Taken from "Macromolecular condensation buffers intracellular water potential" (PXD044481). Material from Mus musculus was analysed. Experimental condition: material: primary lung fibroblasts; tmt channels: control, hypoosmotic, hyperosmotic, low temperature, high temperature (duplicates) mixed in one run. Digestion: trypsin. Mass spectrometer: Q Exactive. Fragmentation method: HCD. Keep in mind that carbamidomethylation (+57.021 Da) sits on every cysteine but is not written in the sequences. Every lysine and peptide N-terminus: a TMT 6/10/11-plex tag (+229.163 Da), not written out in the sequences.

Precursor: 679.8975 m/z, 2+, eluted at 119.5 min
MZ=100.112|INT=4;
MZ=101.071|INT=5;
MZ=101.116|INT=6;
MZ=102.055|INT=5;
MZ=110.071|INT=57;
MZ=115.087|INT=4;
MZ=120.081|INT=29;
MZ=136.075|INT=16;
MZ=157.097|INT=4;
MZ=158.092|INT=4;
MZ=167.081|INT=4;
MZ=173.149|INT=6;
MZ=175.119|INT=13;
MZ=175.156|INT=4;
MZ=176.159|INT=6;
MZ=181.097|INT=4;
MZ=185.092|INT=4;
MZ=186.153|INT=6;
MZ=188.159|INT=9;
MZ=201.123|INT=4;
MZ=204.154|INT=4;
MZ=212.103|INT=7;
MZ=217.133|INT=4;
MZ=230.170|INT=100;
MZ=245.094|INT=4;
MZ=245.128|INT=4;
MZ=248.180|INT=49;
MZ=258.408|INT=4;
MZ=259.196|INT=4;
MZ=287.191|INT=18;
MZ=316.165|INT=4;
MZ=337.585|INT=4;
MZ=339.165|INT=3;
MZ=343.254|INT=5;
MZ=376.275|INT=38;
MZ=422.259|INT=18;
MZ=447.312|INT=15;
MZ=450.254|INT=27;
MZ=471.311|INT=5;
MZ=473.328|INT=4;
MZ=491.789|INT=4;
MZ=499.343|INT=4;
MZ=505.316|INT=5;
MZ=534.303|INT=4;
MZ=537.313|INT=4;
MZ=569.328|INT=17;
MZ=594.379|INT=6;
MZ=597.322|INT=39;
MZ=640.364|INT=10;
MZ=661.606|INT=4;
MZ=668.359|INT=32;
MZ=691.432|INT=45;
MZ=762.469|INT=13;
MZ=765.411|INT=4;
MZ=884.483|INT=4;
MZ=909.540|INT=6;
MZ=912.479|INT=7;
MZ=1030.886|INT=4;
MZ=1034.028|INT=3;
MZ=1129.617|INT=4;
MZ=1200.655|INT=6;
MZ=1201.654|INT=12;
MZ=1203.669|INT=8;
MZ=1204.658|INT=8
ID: GYFAPFAK (99%)
Elemental formula: C62[13C]8H101N11[15N]2O14
Calculated mass: 1357.7800 Da
Error: +0.3 ppm
Share of listed intensity explained: 60%
Bond coverage: 7 of 7
From protein: E3 ubiquitin-protein ligase RNF213 (Rnf213, E9Q555)
Order not fixed by the main ion series: none
Annotation: 120.081 is immonium F | 136.075 is immonium Y | 217.133 is internal PF-CO | 230.170 is cleaved tag | 245.128 is internal PF | 259.196 is a1+ | 287.191 is b1+ | 316.165 is internal FAP | 376.275 is y1+ | 422.259 is a2+ | 447.312 is y2+ | 450.254 is b2+ | 569.328 is a3+ | 594.379 is y3+ | 597.322 is b3+ | 640.364 is a4+ | 668.359 is b4+ | 691.432 is y4+ | 762.469 is y5+ | 765.411 is b5+ | 884.483 is a6+ | 909.540 is y6+ | 912.479 is b6+